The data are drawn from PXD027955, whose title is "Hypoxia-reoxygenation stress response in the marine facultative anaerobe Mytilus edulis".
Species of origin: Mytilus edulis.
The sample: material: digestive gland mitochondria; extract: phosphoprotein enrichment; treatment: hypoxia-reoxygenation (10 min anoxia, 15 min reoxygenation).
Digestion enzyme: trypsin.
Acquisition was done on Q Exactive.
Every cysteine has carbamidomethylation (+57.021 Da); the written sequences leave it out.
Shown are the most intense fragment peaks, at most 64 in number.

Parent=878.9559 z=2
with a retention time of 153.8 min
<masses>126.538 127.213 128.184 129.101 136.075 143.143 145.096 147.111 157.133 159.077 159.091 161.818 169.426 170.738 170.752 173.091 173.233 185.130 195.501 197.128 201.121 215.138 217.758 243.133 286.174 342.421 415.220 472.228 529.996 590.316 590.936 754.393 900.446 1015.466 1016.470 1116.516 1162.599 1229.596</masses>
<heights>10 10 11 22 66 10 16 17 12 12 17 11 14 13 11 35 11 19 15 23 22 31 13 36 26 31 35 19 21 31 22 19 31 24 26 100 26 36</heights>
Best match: TALELLTDFYNDLTK - very high, 99%
Modifications: none
Chemical formula: C80H125N17O27
Monoisotopic mass: 1755.8931 Da
Precursor mass error: +2.4 ppm
Cleavages seen: 9 of 14
Measured neutral mass: 1755.897 Da
Residues the ladder does not order: T1-A2, F9-Y10, N11-T14
Fragment assignments: {"147.111": "y1", "590.316": "y5", "900.446": "y7", "1015.466": "y8", "1116.516": "y9", "1229.596": "y10", "173.091": "b2", "286.174": "b3", "415.220": "b4", "129.101": "y1-H2O", "145.096": "a2", "157.133": "AL-CO internal", "185.130": "AL internal", "197.128": "LT-H2O internal", "215.138": "LT internal", "243.133": "LE internal", "136.075": "imm. Y", "1016.470": "y8 isotope"}